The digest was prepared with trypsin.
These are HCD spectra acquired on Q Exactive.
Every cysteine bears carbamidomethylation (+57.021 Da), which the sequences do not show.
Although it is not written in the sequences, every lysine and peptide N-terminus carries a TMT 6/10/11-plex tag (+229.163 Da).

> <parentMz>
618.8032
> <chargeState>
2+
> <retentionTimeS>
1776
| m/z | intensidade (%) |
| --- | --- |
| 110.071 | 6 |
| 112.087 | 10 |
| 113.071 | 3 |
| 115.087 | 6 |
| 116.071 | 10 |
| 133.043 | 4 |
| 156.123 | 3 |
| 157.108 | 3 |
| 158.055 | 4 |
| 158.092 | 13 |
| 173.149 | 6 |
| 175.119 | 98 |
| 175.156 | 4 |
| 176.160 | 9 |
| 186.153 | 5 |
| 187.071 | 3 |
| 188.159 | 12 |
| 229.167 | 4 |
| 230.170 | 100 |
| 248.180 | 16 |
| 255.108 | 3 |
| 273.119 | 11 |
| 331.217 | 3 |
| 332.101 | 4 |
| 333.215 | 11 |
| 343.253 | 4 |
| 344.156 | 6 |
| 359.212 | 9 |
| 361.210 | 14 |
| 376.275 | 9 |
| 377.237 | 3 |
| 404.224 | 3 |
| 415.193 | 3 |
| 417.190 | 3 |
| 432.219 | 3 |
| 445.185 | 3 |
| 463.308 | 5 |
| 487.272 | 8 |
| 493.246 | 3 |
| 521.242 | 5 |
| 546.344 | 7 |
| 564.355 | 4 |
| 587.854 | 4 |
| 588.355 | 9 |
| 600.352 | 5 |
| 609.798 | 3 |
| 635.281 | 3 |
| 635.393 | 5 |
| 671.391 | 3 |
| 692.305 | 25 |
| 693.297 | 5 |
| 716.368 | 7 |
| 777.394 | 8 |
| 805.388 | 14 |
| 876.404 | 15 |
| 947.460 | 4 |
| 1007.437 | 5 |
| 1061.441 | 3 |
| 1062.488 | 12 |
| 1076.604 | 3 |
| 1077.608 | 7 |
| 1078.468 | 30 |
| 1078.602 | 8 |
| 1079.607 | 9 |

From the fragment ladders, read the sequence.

Since the precursor at m/z 618.8032 has charge 2+, its neutral mass is 1235.592 Da.

The y ions, taken from the C-terminus, build up from water plus a proton (19.018):
y1 175.119: +156.101 = R
y 432.219: +257.100 = a mass that would fit A + W, or C(+57.02) + P, or E + Q
y 716.368: +284.149 = a mass that would fit Q + R
y 876.404: +160.036 = C(+57.02)
The gap from the last y ion to the whole peptide (MH+) is 360.20, which corresponds to M with the terminal +229.16

The b ions, taken from the N-terminus, build up from a proton (1.007):
b1 361.210: +360.203 = M with the terminal +229.16
b2 521.242: +160.032 = C(+57.02)
b 635.281: +114.039 = possibly N, or G + G
b 692.305: +57.024 = G
b 805.388: +113.083 = L/I
b 947.460: +142.072 = possibly A + A
b 1062.488: +115.028 = D
Whole peptide (MH+, less water) minus the last b ion: 156.10 = R

What the steps support is MC{114.039}GL{142.072}DR; they leave the rest open. Read L as L or I.

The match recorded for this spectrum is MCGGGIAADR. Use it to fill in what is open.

114.039 Da is GG, whose residues add up to 114.043.
142.072 Da is AA, whose residues add up to 142.074.
Peptide mass: 1235.595 Da (calculated).

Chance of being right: 0.99
Labelled peaks: 230.170 whole tag, 175.119 y1, 692.305 b5, 876.404 y9, 361.210 b1, 805.388 b6, 158.092 y1-NH3, 1062.488 b9, 333.215 a1, 273.119 y2-NH3, 112.087 imm. R-NH3, 777.394 a6, 716.368 y8, 344.156 y3-NH3, 521.242 b2, 332.101 internal CGGG, 133.043 imm. C(cam), 947.460 b8, 415.193 y4-NH3, 493.246 a2, 635.281 b4, 432.219 y4, 157.108 y1-H2O, 609.798 parent-H2O(2+)